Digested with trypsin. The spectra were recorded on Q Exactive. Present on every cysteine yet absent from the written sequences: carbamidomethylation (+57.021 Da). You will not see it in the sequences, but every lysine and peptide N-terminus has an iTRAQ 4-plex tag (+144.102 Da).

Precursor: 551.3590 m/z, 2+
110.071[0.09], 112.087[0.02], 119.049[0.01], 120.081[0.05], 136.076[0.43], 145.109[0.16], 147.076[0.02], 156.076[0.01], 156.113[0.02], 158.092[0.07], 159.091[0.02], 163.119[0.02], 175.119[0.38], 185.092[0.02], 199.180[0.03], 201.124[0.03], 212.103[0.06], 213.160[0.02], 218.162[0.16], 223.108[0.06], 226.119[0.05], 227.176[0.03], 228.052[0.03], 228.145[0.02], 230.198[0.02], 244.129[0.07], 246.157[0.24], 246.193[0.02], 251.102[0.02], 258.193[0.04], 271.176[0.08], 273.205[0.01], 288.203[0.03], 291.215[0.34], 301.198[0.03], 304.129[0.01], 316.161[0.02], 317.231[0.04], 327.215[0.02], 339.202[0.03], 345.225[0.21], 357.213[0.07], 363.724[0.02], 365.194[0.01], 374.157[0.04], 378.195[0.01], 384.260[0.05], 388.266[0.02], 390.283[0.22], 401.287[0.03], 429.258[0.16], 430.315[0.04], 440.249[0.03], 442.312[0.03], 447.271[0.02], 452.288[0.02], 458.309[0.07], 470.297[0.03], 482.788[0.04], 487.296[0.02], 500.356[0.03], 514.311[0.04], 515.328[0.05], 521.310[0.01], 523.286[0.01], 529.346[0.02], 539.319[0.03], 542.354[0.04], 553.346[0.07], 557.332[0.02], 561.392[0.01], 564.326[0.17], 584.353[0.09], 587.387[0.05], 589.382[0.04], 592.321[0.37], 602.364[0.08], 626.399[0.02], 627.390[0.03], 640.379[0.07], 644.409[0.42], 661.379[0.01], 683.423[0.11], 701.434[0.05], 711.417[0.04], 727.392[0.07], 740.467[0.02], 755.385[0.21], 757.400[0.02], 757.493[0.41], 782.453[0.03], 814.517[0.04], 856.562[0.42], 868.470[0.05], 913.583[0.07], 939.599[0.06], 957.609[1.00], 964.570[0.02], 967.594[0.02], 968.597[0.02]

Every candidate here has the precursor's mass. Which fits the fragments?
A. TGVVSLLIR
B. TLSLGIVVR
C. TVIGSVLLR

Selected: C, TVIGSVLLR.

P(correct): 99%
Matched peaks: 175.12 y1 | 288.20 y2 | 401.29 y3 | 500.36 y4 | 587.39 y5 | 644.41 y6 | 757.49 y7 | 856.56 y8 | 246.16 b1 | 345.23 b2 | 458.31 b3 | 515.33 b4 | 602.36 b5 | 701.43 b6 | 814.52 b7 | 158.09 y1-17 | 271.18 y2-17 | 384.26 y3-17 | 626.40 y6-18 | 740.47 y7-17 | 327.22 b2-18 | 584.35 b5-18 | 683.42 b6-18 | 218.16 a1 | 317.23 a2 | 430.32 a3 | 542.35 precursor-18^2 | 226.12 internal GSV-18 | 244.13 internal GSV | 357.21 internal VIGS | 112.09 R-17 immonium | 145.11 tag ion